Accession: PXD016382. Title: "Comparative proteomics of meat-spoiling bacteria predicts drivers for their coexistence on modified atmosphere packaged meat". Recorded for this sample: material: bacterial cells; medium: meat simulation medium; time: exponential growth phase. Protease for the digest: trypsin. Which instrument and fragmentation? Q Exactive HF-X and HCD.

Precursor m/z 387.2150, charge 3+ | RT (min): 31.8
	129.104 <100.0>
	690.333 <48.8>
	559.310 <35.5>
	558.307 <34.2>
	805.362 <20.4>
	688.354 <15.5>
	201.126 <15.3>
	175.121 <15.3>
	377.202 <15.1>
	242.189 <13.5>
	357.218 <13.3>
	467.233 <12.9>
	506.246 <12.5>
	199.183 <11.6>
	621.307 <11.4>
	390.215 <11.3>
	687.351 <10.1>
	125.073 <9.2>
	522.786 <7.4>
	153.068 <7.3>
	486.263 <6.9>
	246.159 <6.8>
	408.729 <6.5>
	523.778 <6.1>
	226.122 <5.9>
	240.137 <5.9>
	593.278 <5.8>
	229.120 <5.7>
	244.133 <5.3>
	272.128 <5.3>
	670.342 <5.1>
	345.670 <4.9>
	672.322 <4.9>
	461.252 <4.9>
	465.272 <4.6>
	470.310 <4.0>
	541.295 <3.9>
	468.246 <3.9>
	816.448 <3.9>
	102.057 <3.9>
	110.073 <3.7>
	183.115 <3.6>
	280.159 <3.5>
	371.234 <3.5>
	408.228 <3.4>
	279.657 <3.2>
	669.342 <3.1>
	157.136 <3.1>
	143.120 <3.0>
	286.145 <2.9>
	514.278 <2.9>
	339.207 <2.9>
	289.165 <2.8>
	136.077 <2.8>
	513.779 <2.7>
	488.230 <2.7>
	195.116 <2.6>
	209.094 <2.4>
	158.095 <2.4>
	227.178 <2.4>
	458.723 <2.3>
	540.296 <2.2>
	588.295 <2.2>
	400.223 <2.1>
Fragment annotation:
imm(E)	102.057
y1-NH3	158.095
y1	175.121
a2	199.183
b2	227.178
y2	246.159
y6++	345.670
int LKD	357.218
y3	377.202
y8-NH3++	458.723
y8++	467.233
y4	506.246
y9++	523.778
y5	593.278
y6-H2O	672.322
y6	690.333
y7	805.362
Putative peptide: ILKDPSEMAR [0.99]
Formula: C49H86N14O16S
Calculated mass: 1158.6067 Da
Intensity explained: 32%
Bond coverage: 9 of 9
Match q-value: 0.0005
Taxon: Carnobacterium divergens
Residues whose order the peaks leave open: none
Looks chimeric with: IDLKEPATNR/3 at m/z 386.22, with b2 229.120, y2 289.165, y3 390.215, y4 461.252, y5 558.307, y6 687.351